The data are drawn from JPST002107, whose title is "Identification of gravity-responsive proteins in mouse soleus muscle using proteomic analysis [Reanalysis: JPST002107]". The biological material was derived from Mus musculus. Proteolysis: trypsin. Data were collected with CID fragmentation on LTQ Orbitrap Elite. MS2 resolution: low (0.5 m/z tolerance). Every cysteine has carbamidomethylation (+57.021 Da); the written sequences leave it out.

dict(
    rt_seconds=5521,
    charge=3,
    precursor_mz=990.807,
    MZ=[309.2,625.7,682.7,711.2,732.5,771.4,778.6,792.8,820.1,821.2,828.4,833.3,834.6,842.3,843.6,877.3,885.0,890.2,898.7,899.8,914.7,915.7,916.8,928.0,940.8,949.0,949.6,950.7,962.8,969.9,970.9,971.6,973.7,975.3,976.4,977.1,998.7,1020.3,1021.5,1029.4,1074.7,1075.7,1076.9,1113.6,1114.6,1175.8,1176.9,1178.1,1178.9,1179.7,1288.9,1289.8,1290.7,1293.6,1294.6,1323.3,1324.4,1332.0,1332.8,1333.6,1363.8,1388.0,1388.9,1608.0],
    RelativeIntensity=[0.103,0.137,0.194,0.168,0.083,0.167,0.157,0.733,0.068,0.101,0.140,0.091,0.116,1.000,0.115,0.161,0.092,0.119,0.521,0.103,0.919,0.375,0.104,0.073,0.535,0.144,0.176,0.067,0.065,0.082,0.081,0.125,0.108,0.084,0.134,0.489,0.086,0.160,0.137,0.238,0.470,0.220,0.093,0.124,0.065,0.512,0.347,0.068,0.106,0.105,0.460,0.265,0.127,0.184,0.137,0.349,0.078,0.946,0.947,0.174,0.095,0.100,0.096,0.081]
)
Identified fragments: 309.2 is b3+, 682.7 is b11++, 711.2 is b12++, 792.8 is b13++, 842.3 is b14++, 898.7 is b15++, 914.7 is y9+, 915.7 is y9+ M+1, 928.0 is y24-H2O+++, 949.0 is b16++, 1020.3 is b17-H2O++, 1029.4 is b17++, 1074.7 is y10+, 1075.7 is y10+ M+1, 1113.6 is b9+, 1114.6 is b9+ M+1, 1175.8 is y11+, 1176.9 is y11+ M+1, 1288.9 is y12+, 1289.8 is y12+ M+1, 1332.0 is y23++, 1363.8 is b11+, 1388.0 is y13+, 1388.9 is y13+ M+1, 1608.0 is y15+
Putative peptide: [Carbamyl]-AGHPFMWNEHLGYVLTCPSNLGTGLR (confidence 0.30)
Observed mass: 2969.399 Da